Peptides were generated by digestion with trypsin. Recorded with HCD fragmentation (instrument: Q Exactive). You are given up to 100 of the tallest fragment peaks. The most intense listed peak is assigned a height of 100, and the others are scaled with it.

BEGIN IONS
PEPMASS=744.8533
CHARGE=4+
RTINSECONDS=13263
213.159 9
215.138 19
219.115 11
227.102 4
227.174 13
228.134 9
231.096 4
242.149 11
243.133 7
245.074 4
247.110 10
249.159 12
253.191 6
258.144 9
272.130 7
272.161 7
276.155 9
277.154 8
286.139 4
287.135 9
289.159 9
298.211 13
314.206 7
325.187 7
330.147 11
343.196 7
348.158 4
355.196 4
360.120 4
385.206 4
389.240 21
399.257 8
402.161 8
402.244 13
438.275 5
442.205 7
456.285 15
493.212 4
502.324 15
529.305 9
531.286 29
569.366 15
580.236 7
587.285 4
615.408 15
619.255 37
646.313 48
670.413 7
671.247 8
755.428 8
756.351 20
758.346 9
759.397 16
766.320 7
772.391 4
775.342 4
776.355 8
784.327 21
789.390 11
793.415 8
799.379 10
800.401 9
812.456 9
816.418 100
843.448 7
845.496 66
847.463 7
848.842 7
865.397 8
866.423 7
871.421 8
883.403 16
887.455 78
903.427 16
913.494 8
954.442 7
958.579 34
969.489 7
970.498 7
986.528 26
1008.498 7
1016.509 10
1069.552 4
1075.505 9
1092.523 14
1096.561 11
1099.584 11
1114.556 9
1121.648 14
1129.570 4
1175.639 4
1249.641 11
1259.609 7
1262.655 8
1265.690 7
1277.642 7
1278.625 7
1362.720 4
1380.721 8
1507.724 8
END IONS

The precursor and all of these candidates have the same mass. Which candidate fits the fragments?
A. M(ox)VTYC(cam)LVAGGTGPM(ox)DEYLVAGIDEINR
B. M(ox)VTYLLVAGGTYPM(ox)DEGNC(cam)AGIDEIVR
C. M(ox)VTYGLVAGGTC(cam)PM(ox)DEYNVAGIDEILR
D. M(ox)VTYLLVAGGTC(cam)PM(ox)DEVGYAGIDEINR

Final answer: A, M(ox)VTYC(cam)LVAGGTGPM(ox)DEYLVAGIDEINR.

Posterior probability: 0.99
Labelled peaks: 289.159 y2+, 402.244 y3+, 531.286 y4+, 646.313 y5+, 759.397 y6+, 816.418 y7+, 887.455 y8+, 986.528 y9+, 1262.655 y11+, 247.110 b2+, 348.158 b3+, 671.247 b5+, 784.327 b6+, 883.403 b7+, 954.442 b8+, 969.489 y9-NH3+, 330.147 b3-H2O+, 493.212 b4-H2O+, 766.320 b6-H2O+, 865.397 b7-H2O+, 1259.609 b13-CH4SO+, 219.115 a2+, 228.134 int. VAG, 242.149 int. AGI, 286.139 int. GID, 287.135 int. AGGT, 360.120 int. PM(ox)D, 970.498 y9-NH3+ M+1